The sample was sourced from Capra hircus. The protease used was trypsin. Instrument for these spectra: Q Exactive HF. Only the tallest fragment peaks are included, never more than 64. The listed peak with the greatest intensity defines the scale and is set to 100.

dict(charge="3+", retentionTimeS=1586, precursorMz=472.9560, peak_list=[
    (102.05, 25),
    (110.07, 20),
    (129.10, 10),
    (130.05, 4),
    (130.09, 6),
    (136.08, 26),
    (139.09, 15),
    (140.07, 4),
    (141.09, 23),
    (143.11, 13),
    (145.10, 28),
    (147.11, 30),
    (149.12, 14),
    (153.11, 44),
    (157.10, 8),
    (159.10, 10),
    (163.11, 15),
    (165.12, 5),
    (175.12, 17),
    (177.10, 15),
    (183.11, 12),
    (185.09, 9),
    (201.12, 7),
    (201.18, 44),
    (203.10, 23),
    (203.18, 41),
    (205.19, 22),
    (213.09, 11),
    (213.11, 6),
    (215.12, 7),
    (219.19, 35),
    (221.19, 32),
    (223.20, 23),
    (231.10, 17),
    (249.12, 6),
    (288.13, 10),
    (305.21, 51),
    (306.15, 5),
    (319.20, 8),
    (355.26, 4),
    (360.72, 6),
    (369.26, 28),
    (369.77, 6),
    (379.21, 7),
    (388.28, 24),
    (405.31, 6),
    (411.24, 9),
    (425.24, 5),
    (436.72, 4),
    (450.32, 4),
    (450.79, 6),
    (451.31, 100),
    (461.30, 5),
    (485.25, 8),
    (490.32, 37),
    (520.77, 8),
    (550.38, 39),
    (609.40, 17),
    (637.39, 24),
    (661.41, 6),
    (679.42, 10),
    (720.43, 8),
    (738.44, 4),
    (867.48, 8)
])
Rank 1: K[+304.2054]GFTEVK[+304.2054]
Confidence: moderate, 70%
Measured neutral mass: 1415.846 Da
Fragment matches:
- 102.05: imm. E
- 305.21: whole tag
- 319.20: b3^2+
- 360.72: b4-H2O^2+
- 405.31: a1
- 425.24: b5-H2O^2+
- 451.31: y1
- 490.32: b2
- 550.38: y2
- 609.40: a3
- 637.39: b3
- 661.41: y3-H2O
- 679.42: y3
- 720.43: b4-H2O
- 738.44: b4
- 867.48: b5